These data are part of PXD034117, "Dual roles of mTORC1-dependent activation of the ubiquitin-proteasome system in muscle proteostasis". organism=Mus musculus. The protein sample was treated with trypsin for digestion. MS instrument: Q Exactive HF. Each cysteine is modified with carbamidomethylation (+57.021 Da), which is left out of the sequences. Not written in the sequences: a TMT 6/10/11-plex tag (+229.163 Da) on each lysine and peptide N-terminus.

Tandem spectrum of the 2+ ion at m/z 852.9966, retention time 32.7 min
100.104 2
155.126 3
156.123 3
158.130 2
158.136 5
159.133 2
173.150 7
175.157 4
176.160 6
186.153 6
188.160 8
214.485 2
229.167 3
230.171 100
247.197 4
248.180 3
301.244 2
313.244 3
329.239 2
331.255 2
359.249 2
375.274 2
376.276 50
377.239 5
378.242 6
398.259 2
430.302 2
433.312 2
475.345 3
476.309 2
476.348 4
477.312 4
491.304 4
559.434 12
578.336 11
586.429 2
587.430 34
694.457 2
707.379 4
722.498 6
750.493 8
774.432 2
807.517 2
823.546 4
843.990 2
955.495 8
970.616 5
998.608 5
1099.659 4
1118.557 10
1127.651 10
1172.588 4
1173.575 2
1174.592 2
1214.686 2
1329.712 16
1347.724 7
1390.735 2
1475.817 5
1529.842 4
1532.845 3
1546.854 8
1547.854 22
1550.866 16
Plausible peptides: {"KYTFESDK": "almost certain"}
Mods: only the fixed ones; Elemental formula: C70[13C]12H128N13[15N]3O22; Intensity explained: 62%; Bond coverage: 6 of 7; Protein match: Titin (Ttn, A2ASS6); Position in protein: 33526-33533; Measured neutral mass: 1703.979 Da; Residues whose order the peaks leave open: T3-F4
What each peak is: 230.17 cleaved tag; 359.25 y_1-NH3; 376.28 y_1; 491.30 y_2; 559.43 a_1; 578.34 y_3; 587.43 b_1; 707.38 y_4; 722.50 a_2; 750.49 b_2; 823.55 a_3; 843.99 parent-H2O++; 955.50 y_6; 970.62 a_4; 998.61 b_4; 1099.66 a_5; 1118.56 y_7; 1127.65 b_5; 1214.69 b_6; 1329.71 b_7